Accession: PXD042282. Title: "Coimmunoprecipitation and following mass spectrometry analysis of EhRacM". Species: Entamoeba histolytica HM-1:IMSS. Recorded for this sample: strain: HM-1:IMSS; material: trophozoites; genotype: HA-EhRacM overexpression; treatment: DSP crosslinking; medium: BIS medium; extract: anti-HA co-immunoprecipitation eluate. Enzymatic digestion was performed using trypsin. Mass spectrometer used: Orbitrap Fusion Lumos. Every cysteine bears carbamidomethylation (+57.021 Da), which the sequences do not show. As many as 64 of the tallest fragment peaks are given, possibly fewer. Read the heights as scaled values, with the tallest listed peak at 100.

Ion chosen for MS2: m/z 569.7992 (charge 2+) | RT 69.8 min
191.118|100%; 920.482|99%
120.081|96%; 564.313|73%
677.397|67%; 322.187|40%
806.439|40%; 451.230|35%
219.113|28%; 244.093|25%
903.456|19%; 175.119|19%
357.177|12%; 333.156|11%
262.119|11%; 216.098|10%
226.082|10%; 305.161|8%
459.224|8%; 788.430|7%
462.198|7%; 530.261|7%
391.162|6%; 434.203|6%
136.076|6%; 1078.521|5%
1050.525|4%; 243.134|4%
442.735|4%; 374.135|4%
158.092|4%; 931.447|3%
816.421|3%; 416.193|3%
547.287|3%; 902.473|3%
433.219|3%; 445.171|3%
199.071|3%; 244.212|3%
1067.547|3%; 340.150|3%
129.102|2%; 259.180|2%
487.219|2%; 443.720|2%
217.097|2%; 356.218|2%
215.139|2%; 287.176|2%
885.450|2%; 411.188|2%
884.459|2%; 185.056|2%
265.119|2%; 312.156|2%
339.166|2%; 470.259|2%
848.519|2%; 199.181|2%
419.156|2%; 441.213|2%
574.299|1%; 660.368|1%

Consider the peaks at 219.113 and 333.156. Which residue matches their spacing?
That is a gap of 114.043, so it matches asparagine (N) (residue mass 114.043).

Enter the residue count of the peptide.
Peptide length = 9 residues.

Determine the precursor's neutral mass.
1137.584 Da, i.e. (m/z − 1.00728) × 2.

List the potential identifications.
AFNELIEFR
Probability correct: 0.99

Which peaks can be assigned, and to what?
120.081 (immonium F) | 158.092 (y1-NH3) | 175.119 (y1) | 191.118 (a2) | 215.139 (internal-EL-CO) | 216.098 (internal-NE-CO) | 219.113 (b2) | 226.082 (internal-NE-H2O) | 243.134 (internal-EL) | 244.093 (internal-NE) | 262.119 (internal-FN) | 305.161 (a3) | 322.187 (y2) | 333.156 (b3) | 339.166 (internal-NEL-H2O) | 356.218 (internal-ELI) | 357.177 (internal-NEL) | 391.162 (internal-FNE) | 433.219 (y3-H2O) | 434.203 (y3-NH3) | 445.171 (b4-NH3) | 451.230 (y3) | 462.198 (b4) | 470.259 (internal-NELI) | 547.287 (y4-NH3) | 564.313 (y4) | 660.368 (y5-NH3) | 677.397 (y5) | 788.430 (y6-H2O) | 806.439 (y6) | 902.473 (y7-H2O) | 903.456 (y7-NH3) | 920.482 (y7) | 1050.525 (y8-NH3) | 1067.547 (y8)

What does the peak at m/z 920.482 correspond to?
Ion y7 is the peak at m/z 920.482: the last 7 residues (NELIEFR), charge 1+.

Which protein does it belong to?
Nuclease domain containing protein (EHI_101240, C4M8B5), residues 378 to 386.